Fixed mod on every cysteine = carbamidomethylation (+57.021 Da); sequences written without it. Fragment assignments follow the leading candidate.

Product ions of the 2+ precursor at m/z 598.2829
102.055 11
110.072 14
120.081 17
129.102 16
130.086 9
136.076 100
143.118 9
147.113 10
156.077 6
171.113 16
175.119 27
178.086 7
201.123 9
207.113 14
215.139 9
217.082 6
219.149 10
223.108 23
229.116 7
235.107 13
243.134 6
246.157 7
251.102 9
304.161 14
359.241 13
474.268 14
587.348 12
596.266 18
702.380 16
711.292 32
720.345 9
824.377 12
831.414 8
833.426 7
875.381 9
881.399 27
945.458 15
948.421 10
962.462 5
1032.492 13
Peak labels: 175.119 = y1+, 246.157 = y2+, 359.241 = y3+, 474.268 = y4+, 587.348 = y5+, 702.380 = y6+, 831.414 = y7+, 945.458 = y8+, 1032.492 = y9+, 251.102 = b2+, 223.108 = a2+, 201.123 = N[+0.9840]L-CO internal, 229.116 = N[+0.9840]L internal, 102.055 = immonium E, 136.076 = immonium Y
Putative peptide: YSNEN[+0.9840]LDLAR - 0.99
Mods: deamidation on N5
Elemental formula: C50H78N14O20
Precursor mass error: -0.4 ppm
Share of listed intensity explained: 48%
Protein: Lon protease homolog, mitochondrial (LONP1, P36776)
Location: 473-482
Species: Homo sapiens
Order taken from the database: none

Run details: The sample originates from Homo sapiens. Experimental condition: method: Q Exactive, LC-MS/MS. Digestion enzyme: trypsin. MS/MS fragmentation: HCD.